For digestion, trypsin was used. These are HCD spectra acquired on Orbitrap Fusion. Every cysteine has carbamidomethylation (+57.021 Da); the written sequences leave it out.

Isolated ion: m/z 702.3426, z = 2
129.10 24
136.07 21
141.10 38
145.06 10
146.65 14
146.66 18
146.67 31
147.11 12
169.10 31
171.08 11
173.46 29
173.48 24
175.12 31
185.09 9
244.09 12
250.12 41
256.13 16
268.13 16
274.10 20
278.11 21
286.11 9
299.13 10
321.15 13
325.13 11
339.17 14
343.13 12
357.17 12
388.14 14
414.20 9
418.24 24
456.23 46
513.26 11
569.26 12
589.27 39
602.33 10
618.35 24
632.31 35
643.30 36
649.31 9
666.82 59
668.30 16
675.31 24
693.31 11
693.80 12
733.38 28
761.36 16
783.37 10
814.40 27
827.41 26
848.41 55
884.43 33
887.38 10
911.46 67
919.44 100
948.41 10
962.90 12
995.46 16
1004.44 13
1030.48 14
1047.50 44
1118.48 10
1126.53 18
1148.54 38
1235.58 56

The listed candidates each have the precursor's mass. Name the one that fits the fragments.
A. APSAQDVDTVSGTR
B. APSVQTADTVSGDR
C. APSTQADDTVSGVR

APSTQADDTVSGVR, option C. Ion matches (b and y): 6 for A, 6 for B and 13 for C.

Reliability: 99%
Assignments:
141.10: a2
169.10: b2
175.12: y1
256.13: b3
339.17: b4-H2O
357.17: b4
414.20: internal-PSTQ
418.24: y4
618.35: y6
666.82: y13++
733.38: y7
848.41: y8
919.44: y9
1030.48: y10-NH3
1047.50: y10
1148.54: y11
1235.58: y12